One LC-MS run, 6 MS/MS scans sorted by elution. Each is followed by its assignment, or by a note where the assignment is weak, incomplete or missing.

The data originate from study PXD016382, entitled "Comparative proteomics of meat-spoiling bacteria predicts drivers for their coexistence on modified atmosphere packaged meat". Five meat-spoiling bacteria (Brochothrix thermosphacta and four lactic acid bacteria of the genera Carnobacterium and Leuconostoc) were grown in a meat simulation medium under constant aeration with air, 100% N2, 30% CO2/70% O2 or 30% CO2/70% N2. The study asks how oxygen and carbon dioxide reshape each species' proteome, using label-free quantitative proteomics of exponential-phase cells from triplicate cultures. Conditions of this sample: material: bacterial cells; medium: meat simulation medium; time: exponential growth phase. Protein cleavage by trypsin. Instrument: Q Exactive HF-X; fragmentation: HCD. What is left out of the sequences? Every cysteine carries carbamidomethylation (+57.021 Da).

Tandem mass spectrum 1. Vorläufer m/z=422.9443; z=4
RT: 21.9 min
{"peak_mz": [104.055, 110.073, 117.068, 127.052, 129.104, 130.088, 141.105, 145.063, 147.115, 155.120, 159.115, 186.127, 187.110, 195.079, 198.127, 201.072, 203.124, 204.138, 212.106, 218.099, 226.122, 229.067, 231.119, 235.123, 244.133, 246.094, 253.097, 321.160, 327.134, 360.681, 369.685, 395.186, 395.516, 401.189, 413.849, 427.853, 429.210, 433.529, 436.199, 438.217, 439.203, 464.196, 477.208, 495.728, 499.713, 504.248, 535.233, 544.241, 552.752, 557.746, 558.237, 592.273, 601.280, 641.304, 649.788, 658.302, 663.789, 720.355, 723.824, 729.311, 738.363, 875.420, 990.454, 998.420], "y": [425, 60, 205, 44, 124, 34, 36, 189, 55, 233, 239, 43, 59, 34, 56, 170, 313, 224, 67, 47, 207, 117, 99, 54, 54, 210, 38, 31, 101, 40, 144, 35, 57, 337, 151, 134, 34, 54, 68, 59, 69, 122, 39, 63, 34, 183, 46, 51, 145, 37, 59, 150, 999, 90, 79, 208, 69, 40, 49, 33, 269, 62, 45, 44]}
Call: no peptide assigned

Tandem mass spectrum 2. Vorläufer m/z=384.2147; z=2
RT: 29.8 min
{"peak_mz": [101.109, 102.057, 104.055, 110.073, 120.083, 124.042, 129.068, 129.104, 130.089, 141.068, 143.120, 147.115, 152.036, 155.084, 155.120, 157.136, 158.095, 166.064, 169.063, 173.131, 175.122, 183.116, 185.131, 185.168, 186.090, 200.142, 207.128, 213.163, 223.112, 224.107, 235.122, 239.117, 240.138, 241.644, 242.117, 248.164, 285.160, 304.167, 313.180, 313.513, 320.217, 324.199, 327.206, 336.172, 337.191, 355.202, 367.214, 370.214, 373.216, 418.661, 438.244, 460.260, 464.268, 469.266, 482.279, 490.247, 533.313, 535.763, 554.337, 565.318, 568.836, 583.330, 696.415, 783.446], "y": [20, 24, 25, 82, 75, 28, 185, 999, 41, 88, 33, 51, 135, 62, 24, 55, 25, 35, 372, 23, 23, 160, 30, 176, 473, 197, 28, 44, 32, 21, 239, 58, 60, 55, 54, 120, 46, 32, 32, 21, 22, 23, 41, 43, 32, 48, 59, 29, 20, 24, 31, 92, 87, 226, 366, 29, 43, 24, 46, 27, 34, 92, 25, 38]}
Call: unassigned

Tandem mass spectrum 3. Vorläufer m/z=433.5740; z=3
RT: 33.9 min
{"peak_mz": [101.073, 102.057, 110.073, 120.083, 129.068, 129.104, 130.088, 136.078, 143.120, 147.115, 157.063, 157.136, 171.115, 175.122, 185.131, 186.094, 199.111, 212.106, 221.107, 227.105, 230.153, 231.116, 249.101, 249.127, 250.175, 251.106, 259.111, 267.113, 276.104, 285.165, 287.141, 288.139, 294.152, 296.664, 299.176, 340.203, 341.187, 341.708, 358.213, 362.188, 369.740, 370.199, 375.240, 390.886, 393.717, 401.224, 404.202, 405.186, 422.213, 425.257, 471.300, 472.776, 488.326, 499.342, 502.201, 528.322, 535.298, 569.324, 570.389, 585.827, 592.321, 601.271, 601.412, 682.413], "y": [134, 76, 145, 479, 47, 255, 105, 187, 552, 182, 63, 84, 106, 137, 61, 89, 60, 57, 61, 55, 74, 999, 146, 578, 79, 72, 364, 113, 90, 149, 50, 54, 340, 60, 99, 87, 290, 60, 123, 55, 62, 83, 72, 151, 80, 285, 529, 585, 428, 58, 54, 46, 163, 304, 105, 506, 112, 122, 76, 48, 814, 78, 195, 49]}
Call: no peptide assigned

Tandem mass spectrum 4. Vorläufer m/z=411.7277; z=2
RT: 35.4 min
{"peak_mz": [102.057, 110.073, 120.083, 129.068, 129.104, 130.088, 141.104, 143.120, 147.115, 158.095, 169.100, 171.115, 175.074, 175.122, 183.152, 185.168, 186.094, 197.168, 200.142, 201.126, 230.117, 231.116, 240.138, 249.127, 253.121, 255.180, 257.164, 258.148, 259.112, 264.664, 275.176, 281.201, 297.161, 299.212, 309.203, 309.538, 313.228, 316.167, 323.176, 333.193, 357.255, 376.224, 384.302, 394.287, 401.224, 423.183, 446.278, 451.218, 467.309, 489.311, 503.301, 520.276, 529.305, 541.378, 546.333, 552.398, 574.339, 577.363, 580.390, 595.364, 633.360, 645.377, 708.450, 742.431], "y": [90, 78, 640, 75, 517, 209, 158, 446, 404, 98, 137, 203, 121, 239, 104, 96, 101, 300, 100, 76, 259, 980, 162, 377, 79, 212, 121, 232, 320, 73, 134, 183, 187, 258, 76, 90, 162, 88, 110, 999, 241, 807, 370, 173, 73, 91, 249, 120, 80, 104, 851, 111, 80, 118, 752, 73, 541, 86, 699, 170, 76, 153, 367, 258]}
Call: EFGLTQK
Confidence: 95%
Could also be: nothing close
Modified residues: none
Formula: C37H59N9O12
Error: +15.2 ppm
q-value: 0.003
Ion assignments: 376.224 -> y3; 546.333 -> y5; 120.083 -> imm. F; 129.104 -> y1-18; 147.115 -> y1; 249.127 -> a2; 259.112 -> b2-18; 258.148 -> y2-17; 130.088 -> y1-17; 275.176 -> y2; 257.164 -> y2-18; 489.311 -> y4; 102.057 -> a1; 529.305 -> y5-17; 264.664 -> y5-18(2+)

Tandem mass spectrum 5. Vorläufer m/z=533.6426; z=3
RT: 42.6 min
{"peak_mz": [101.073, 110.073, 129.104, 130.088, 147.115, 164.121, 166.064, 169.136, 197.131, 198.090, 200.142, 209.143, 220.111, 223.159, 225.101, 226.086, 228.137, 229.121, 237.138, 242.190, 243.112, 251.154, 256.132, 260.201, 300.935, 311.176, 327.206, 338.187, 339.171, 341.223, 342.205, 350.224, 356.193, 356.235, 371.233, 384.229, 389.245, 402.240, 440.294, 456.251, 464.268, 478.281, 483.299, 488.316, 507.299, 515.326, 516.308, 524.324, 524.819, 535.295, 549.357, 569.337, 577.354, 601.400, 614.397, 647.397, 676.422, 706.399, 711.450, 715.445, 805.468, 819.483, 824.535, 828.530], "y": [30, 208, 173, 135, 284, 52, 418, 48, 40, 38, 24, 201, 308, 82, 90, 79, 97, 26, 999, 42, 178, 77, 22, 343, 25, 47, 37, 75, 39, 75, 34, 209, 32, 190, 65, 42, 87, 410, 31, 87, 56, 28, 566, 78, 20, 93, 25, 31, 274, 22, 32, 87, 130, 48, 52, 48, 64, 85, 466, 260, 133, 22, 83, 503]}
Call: no reliable match

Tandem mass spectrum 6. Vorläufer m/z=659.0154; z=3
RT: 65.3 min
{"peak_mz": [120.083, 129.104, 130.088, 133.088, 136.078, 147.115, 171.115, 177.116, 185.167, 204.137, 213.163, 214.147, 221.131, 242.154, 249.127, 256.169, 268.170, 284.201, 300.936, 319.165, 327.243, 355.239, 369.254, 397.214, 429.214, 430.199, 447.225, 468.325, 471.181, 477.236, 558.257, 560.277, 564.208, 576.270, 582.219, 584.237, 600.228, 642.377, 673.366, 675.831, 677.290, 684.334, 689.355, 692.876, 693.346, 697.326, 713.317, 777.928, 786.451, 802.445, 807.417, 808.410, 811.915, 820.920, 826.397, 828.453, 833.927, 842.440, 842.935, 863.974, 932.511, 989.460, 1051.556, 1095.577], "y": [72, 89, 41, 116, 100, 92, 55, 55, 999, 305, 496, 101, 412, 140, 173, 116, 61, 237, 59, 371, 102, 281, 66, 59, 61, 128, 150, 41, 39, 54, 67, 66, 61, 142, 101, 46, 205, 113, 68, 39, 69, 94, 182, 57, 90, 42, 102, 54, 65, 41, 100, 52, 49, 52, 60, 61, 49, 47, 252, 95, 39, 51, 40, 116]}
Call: unidentified